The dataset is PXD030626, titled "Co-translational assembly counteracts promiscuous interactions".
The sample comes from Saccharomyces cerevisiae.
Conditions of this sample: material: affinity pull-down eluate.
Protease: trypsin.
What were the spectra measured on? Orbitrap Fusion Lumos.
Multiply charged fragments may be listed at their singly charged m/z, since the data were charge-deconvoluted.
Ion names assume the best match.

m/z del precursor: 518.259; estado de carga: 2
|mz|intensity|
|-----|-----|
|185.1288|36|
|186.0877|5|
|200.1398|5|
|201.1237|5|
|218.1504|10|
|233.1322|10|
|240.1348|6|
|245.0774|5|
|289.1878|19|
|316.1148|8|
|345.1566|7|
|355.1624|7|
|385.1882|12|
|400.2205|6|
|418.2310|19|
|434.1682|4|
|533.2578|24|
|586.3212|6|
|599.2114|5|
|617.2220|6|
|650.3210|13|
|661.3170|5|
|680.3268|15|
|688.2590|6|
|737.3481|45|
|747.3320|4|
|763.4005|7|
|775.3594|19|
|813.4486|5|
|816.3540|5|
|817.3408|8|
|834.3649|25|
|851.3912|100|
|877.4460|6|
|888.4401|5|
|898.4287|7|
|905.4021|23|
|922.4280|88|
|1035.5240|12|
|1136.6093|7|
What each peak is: 218.1504 is y2 +AK, 289.1878 is y3 +A, 418.2310 is y4 +E, 533.2578 is y5 +D, 680.3268 is y6 +F, 737.3481 is y7 +G, 851.3912 is y8 +N, 922.4280 is y9 +A, 185.1288 is b2 +IA, 747.3320 is b7, 200.1398 is y2-H2O, 201.1237 is y2-NH3, 400.2205 is y4-H2O, 834.3649 is y8-NH3, 905.4021 is y9-NH3, 186.0877 is AN internal, 245.0774 is DE internal, 316.1148 is DEA internal, 434.1682 is NGFD internal
Best candidate: IANGFDEAAK
Certainty: confident
Mods: none
Calculated monoisotopic mass: 1034.5033 Da
Cleavages seen: 8 of 9
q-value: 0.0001
Taxon: Saccharomyces cerevisiae